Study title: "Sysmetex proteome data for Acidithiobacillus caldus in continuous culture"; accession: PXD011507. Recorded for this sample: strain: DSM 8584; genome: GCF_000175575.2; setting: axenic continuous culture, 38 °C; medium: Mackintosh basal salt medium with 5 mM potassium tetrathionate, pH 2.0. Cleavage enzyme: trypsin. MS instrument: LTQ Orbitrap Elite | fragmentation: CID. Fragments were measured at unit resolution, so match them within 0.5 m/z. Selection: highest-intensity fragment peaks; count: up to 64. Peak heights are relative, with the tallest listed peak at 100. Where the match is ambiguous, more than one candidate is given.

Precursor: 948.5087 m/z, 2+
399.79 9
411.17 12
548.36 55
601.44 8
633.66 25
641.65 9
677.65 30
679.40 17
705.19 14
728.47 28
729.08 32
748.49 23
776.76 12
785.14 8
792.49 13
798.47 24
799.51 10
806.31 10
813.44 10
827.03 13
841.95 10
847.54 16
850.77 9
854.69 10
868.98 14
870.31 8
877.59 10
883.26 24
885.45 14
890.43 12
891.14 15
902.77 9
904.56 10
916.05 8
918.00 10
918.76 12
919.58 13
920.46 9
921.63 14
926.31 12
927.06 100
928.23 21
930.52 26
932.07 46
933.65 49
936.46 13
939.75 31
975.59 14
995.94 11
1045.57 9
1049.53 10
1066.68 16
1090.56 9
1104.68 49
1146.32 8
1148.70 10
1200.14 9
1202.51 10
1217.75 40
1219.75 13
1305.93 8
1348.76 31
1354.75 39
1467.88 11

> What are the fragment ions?
y4 at 548.36 | y6 at 748.49 | y7 at 847.54 | y8 at 975.59 | y9 at 1104.68 | y10 at 1217.75 | y11 at 1354.75 | y12 at 1467.88 | y15^2+ at 877.59 | b6 at 679.40 | b7 at 792.49 | b8 at 921.63 | b9 at 1049.53 | b10 at 1148.70 | b11 at 1219.75 | b12 at 1348.76 | b4-H2O at 411.17 | b8-NH3 at 904.56 | precursor-H2O^2+ at 939.75

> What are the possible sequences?
(+43.01)-VQSALHIEQVAEPYIR (0.85)

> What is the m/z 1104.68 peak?
The annotation at m/z 1104.68 is y9, which stands for the last 9 residues (EQVAEPYIR), charge 1+.